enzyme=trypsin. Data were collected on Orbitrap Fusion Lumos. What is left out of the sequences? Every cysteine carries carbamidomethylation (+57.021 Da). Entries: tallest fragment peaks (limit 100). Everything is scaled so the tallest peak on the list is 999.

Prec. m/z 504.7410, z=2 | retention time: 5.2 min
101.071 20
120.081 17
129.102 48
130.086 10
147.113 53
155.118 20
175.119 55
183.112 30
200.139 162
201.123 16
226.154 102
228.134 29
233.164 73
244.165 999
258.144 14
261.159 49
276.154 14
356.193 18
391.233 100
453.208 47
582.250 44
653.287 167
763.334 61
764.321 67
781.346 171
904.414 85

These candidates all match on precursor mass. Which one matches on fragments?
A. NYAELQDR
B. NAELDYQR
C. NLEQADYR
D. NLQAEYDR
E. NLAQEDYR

D fits best. Matched b and y ions: 1 for A, 1 for B, 4 for C, 7 for D and 5 for E.

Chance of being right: 0.99
Explained peaks:
imm Q	101.071
y1	175.119
a2	200.139
b2	228.134
b3	356.193
y3	453.208
y4	582.250
y5	653.287
y6-H2O	763.334
y6-NH3	764.321
y6	781.346